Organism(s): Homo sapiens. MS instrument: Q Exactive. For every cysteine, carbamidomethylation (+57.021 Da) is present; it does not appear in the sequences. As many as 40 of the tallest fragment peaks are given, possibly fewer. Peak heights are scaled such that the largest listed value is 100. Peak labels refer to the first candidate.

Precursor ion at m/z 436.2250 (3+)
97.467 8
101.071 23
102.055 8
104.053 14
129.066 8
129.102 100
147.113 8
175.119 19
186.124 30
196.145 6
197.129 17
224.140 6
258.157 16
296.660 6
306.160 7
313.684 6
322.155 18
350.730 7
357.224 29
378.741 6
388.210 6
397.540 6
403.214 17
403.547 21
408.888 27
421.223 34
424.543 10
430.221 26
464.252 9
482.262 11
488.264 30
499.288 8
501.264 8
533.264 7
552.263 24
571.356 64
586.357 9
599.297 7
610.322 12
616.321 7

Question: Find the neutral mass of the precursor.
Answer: 1305.653 Da, found by subtracting 1.00728 from the m/z and multiplying the difference by 3.

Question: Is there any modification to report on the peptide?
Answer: Yes - oxidation on M9.

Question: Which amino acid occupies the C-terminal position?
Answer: That is arginine (R).

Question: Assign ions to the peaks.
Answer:
  101.071 a1
  102.055 imm E
  104.053 imm M
  175.119 y1
  224.140 b2-H2O
  258.157 y2-CH4SO
  322.155 y2
  357.224 y3-CH4SO
  403.214 y3-H2O
  421.223 y3
  430.221 prec-H2O^3
  482.262 b4-NH3
  488.264 y4-CH4SO
  499.288 b4
  501.264 y8-CH4SO^2
  533.264 y8^2
  552.263 y4
  610.322 b5-NH3
  616.321 y5-CH4SO

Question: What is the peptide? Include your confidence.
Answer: QLKEQQMVM[+15.9949]R (fairly high, 90%); alternatively QLKEQQM[+15.9949]VMR (very low, 10%)
Too few site-determining ions to place the modification firmly.

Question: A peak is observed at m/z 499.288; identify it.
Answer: The annotation at m/z 499.288 is b4, which stands for the first 4 residues (QLKE), charge 1+.

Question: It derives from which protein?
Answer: Protein transport protein Sec61 subunit alpha isoform 2 (SEC61A2, Q9H9S3), residues 393 to 402; the same sequence is also encoded elsewhere (other genes: 1).

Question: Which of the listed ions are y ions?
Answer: y1, y2, y3, y4 and y8.

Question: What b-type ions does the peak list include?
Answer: b4.